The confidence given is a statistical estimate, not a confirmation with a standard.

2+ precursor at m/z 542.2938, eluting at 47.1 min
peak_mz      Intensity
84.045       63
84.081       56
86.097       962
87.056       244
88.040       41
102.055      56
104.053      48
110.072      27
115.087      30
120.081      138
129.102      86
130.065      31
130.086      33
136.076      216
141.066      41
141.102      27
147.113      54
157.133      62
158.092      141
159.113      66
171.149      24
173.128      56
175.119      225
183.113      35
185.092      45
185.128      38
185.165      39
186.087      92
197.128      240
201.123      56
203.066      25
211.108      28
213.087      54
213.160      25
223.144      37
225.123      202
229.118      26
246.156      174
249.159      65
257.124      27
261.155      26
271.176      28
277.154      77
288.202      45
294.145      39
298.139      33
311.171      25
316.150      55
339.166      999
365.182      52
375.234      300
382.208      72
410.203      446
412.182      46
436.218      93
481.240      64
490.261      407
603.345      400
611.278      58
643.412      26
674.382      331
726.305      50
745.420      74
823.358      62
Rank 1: [Gln->pyro-Glu]-QLNAAIDSLR (very high)
Mass error: +0.9 ppm; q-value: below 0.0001; Protein match: Arginine/ornithine periplasmic binding protein-dependent transporter (aotJ, B6EH61); Residues: 229-238; Organism: Aliivibrio salmonicida
Peak assignments: 84.045 -> a1, 86.097 -> imm L/I, 87.056 -> imm N, 88.040 -> imm D, 157.133 -> internal-AI-CO, 158.092 -> y1-NH3, 173.128 -> internal-SL-CO, 175.119 -> y1, 183.113 -> internal-SL-H2O, 185.128 -> internal-AI, 186.087 -> internal-NA, 197.128 -> a2, 201.123 -> internal-SL, 203.066 -> internal-DS, 225.123 -> b2, 229.118 -> internal-ID, 257.124 -> internal-NAA, 271.176 -> y2-NH3, 288.202 -> y2, 298.139 -> internal-IDS-H2O, 311.171 -> a3, 316.150 -> internal-IDS, 339.166 -> b3, 375.234 -> y3, 382.208 -> a4, 410.203 -> b4, 481.240 -> b5, 490.261 -> y4, 603.345 -> y5, 674.382 -> y6, 745.420 -> y7

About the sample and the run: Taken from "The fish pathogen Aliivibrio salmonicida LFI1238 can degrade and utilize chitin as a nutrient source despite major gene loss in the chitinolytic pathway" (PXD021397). In terms of species, the sample is from Aliivibrio salmonicida LFI1238. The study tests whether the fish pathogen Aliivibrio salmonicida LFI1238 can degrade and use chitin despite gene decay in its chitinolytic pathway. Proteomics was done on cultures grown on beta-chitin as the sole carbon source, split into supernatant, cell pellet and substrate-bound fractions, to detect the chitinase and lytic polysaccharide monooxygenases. Conditions of this sample: strain: LFI1238; medium: minimal medium with 1% beta-chitin as sole carbon source; time: mid-exponential phase. Enzyme used for proteolysis: trypsin. The spectra come from Q Exactive, and fragmentation was by HCD.